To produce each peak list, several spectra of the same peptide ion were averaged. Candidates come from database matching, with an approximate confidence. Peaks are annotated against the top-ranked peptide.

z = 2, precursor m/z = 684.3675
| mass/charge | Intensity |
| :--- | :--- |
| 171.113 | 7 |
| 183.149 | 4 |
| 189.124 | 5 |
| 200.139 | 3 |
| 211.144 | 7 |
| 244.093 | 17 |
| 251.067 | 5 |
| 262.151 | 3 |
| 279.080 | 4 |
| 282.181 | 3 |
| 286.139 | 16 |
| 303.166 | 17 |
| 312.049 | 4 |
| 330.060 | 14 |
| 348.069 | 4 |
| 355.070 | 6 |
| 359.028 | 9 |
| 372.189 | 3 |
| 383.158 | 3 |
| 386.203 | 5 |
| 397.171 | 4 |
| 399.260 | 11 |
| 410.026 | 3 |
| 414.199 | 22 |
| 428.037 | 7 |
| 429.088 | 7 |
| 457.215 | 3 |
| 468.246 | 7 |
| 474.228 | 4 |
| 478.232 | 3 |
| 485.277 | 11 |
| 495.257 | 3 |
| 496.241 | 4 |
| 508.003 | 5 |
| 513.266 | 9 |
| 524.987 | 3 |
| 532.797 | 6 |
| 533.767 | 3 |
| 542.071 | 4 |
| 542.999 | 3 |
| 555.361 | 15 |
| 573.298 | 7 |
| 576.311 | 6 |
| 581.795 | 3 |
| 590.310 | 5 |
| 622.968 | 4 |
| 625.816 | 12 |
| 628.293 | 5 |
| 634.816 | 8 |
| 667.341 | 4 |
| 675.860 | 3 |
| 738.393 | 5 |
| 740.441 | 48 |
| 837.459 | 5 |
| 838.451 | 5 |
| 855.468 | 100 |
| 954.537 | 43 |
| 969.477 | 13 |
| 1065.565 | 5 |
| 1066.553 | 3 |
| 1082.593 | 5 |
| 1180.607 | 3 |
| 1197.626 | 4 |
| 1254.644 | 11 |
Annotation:
171.11 → b2+
183.15 → internal PL-CO
189.12 → y2+
211.14 → internal PL
244.09 → internal DQ
282.18 → internal PLA
286.14 → b3+
386.20 → a4+
397.17 → b4-NH3+
399.26 → y4+
414.20 → b4+
457.22 → internal DGQR
485.28 → a5+
495.26 → b5-H2O+
496.24 → b5-NH3+
513.27 → b5+
532.80 → y10-H2O++
533.77 → b10++
555.36 → y5+
581.80 → b11-NH3++
590.31 → b11++
628.29 → b6+
675.86 → p-NH3++
740.44 → y7+
837.46 → y8-H2O+
855.47 → y8+
954.54 → y9+
969.48 → b9+
1065.57 → y10-NH3+
1066.55 → y10-NH3+ 13C
1082.59 → y10+
1197.63 → y11+
1254.64 → y12+
Matches: {"LGDQVDGQRPLAV": "99%"}
Elemental formula: C58H98N18O20 | Share of listed intensity explained: 70% | Protein match: Thymidine phosphorylase (deoA, P07650) | Location: 389-401 | Order taken from the database: G7-Q8, A12-V13

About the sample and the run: Taxon: Escherichia coli. Fragmentation method: HCD.